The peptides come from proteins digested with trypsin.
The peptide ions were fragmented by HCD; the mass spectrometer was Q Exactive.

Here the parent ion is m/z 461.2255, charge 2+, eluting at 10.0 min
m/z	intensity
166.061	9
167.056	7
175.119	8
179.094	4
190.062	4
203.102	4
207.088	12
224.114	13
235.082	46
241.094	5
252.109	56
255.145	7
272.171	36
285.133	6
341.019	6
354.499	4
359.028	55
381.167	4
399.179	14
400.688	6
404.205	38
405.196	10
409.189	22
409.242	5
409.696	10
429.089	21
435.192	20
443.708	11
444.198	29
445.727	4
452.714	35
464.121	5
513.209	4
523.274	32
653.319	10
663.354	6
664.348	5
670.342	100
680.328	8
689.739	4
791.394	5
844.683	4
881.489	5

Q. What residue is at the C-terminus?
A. R, arginine.

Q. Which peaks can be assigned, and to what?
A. 175.12 -> y1 +R, 272.17 -> y2 +P, 523.27 -> y4 +NH, 670.34 -> y5 +F, 404.21 -> y6^2 +H, 252.11 -> b2 +NH, 399.18 -> b3 +F, 255.15 -> y2-NH3, 653.32 -> y5-NH3, 235.08 -> b2-NH3, 381.17 -> b3-H2O, 224.11 -> a2, 452.71 -> precursor-NH3^2, 285.13 -> int(HF)

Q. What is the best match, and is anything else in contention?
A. NHFNHPR (very strong)